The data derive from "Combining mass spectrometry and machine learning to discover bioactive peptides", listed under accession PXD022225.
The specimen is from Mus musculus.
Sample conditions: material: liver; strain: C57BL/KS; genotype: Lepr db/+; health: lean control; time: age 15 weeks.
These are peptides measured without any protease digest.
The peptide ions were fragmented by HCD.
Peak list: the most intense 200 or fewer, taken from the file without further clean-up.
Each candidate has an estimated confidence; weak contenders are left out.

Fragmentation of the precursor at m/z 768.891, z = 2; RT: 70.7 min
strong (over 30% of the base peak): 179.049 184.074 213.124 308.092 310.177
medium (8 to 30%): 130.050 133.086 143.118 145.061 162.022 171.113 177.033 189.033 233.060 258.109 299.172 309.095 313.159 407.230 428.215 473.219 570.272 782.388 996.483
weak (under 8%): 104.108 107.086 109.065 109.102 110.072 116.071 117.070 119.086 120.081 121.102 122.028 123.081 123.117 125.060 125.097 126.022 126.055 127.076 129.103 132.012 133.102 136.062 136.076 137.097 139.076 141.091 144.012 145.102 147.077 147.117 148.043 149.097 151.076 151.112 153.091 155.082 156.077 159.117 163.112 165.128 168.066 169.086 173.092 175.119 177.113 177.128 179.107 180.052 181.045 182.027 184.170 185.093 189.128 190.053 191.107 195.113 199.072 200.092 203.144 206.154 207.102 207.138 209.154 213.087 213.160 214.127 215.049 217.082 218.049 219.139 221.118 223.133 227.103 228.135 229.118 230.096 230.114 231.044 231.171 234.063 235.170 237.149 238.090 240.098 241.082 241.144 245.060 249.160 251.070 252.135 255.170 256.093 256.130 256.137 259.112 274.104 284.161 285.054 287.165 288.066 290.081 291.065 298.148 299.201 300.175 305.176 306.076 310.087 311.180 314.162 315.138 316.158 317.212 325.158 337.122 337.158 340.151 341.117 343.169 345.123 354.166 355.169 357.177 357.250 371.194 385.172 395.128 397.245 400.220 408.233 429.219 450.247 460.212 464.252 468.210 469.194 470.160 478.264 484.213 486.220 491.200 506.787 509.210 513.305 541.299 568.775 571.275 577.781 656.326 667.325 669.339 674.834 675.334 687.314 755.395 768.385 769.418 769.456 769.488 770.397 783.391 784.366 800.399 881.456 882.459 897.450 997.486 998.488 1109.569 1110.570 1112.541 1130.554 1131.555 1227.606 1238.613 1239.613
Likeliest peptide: AVQELDVKCSGPPPP (firm)
Formula: C67H109N17O22S; Bonds covered: 11 of 14; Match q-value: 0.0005; Precursor neutral mass: 1535.767 Da
Ion assignments: {"213.12": "y2", "310.18": "y3", "407.23": "y4", "299.17": "b3", "143.12": "a2", "996.48": "y10", "428.22": "b4", "171.11": "b2", "782.39": "y8", "881.46": "y9", "116.07": "y1", "656.33": "b6", "997.49": "y10+i", "1109.57": "y11", "195.11": "y2-H2O", "311.18": "y3+i", "541.30": "b5", "371.19": "internal QEL", "1130.55": "b11", "408.23": "y4+i", "486.22": "internal QELD", "755.40": "b7", "674.83": "y13-H2O²⁺", "1110.57": "y11+i", "214.13": "y2+i", "1238.61": "y12", "783.39": "y8+i", "1239.61": "y12+i", "675.33": "y13-H2O²⁺+i", "882.46": "y9+i", "513.31": "a5", "1131.56": "b11+i", "1112.54": "b11-H2O", "464.25": "y5", "998.49": "y10+2i", "400.22": "a4", "429.22": "b4+i", "357.18": "internal VQE", "1227.61": "b12", "252.14": "internal GPP", "345.12": "internal CSGP", "300.18": "b3+i"}